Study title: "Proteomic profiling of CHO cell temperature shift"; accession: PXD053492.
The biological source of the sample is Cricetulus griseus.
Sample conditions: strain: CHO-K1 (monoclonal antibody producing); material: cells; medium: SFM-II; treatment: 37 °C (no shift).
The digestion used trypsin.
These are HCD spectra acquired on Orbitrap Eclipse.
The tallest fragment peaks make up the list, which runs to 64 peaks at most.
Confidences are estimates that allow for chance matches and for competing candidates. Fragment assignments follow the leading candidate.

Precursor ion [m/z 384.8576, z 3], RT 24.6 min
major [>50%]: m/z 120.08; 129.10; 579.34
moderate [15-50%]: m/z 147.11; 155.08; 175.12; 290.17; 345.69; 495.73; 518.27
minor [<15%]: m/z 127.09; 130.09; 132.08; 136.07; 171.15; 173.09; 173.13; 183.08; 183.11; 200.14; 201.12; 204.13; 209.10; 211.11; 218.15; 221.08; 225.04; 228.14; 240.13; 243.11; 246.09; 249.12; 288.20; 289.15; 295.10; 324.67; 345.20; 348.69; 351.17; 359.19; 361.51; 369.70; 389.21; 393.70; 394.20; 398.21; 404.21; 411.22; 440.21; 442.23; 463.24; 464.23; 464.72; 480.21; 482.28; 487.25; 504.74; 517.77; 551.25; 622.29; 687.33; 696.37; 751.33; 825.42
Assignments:
ion	m/z
y1 +R	175.12
y2 +L	288.20
y4 +GH	482.28
y5 +P	579.34
y5^2	290.17
y7^2 +NQ	411.22
y6-NH3^2	345.69
b2-H2O	183.08
a2	173.09
Call: EAMNQPGHLR
Posterior probability: 0.99
Molecular formula: C47H77N17O15S
Monoisotopic mass: 1151.5506 Da
Mass error: +0.3 ppm
Backbone bonds with an ion: 5 of 9
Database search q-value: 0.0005
Observed mass: 1151.551 Da
Residues whose order the peaks leave open: E1-M3, N4-Q5, G7-H8